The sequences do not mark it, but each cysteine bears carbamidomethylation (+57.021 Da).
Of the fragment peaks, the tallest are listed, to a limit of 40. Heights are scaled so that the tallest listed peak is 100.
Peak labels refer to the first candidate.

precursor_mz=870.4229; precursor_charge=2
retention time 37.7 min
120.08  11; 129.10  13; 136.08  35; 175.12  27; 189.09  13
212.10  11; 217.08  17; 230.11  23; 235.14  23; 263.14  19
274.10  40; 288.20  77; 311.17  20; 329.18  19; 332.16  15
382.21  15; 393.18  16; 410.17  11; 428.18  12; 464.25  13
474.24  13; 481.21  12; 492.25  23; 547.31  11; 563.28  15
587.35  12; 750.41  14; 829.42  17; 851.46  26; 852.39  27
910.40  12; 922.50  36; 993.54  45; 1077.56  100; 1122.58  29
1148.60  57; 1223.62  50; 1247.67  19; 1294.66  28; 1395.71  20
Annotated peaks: 175.12 [y1]; 288.20 [y2]; 587.35 [y5]; 750.41 [y6]; 851.46 [y7]; 922.50 [y8]; 993.54 [y9]; 1122.58 [y10]; 1223.62 [y11]; 1294.66 [y12]; 1395.71 [y13]; 217.08 [b2]; 274.10 [b3]; 428.18 [b5-18]; 189.09 [a2]; 212.10 [int. GAT-18]; 230.11 [int. GAT]; 136.08 [immonium Y]
Putative IDs:
* SEGATATEAATYAIDIR (prob. 0.99)
Mods: none
Mass error: -3.5 ppm
Intensity explained: 52%
Bond coverage: 13 of 16
Protein match: Lipoprotein (MXAN_0026, Q1DGB4)
Protein positions: 114-130
Protein's organism: Myxococcus xanthus
Order not fixed by the main ion series: S1-E2, A13-D15
Likely also present: VYSAAVAPGTQFTGELK/2 at m/z 869.95, with 263.14 [b2]; 492.25 [b5]; 547.31 [y5]; 1077.56 [y10]; 1148.60 [y11]; 1247.67 [y12]

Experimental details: Species of origin: Myxococcus xanthus DK 1622. Sample conditions: strain: DK1622 derivative. Enzymatic digestion was performed using trypsin. Data acquired on Q Exactive.